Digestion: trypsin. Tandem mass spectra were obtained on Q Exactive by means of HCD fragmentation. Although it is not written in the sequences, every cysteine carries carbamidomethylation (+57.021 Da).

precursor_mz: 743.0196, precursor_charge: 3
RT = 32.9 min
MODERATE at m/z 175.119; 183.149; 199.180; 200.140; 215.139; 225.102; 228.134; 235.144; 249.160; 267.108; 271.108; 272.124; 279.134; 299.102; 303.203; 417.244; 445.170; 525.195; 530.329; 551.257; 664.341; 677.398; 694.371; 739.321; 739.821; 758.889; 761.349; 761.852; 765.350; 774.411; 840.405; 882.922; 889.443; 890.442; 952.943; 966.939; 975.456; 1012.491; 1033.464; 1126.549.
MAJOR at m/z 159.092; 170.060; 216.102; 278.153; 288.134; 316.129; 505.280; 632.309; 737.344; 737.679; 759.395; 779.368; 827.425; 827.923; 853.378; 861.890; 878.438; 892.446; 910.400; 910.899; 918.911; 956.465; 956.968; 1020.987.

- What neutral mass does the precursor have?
  2226.037 Da; that is (m/z − 1.00728) times 3.

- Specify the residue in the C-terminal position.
  K, that is, lysine.

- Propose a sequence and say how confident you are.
  WEEEHEAAIRNELDNLMK (99%)

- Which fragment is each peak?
  - 278.153: y(2)
- 505.280: y(4)
- 694.371: y(12)(2+)
- 758.889: y(13)(2+)
- 827.425: y(14)(2+)
- 956.465: y(16)(2+)
- 1020.987: y(17)(2+)
- 316.129: b(2)
- 445.170: b(3)
- 861.890: b(14)(2+)
- 918.911: b(15)(2+)
- 975.456: b(16)(2+)
- 739.321: b(12)-NH3(2+)
- 853.378: b(14)-NH3(2+)
- 910.400: b(15)-NH3(2+)
- 966.939: b(16)-NH3(2+)
- 288.134: a(2)
- 737.344: precursor-NH3(3+)
- 200.140: internal-NL-CO
- 228.134: internal-NL
- 267.108: internal-EH
- 272.124: internal-EAA
- 525.195: internal-EEEH
- 159.092: Imm-W
- 737.679: precursor-NH3(3+) iso1
- 739.821: b(12)-NH3(2+) iso1
- 759.395: y(13)(2+) iso1
- 827.923: y(14)(2+) iso1
- 910.899: b(15)-NH3(2+) iso1
- 956.968: y(16)(2+) iso1

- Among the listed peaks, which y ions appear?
  y2, y4, y12, y13, y14, y16 and y17.